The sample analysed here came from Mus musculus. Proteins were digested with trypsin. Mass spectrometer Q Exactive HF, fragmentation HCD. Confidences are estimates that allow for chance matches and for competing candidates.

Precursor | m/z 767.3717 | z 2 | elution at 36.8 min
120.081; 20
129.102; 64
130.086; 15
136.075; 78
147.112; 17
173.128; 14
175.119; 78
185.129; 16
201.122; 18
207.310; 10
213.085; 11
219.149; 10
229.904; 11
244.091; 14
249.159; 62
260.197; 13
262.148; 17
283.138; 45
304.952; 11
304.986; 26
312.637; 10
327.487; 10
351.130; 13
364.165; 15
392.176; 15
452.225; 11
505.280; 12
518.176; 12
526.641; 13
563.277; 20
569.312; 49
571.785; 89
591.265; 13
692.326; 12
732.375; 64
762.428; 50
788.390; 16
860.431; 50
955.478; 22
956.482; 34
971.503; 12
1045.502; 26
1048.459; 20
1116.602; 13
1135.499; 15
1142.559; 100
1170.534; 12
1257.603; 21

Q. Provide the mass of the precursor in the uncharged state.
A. Neutral mass = 2 × (m/z − 1.00728) = 1532.729 Da.

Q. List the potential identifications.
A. LYDPGQQYASHVR [0.99]

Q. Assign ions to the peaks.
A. 175.119 is y1, 569.312 is y5, 732.375 is y6, 860.431 is y7, 1045.502 is y9, 1142.559 is y10, 571.785 is y10 2+, 1257.603 is y11, 392.176 is b3, 563.277 is y10-NH3 2+, 249.159 is a2, 213.085 is internal DP, 283.138 is internal PGQ, 136.075 is immonium Y

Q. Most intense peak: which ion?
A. For m/z 1142.559, the assignment is y10: the last 10 residues (PGQQYASHVR), charge 1+.

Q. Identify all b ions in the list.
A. b3.

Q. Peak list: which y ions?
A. y1, y5, y6, y7, y9, y10 and y11.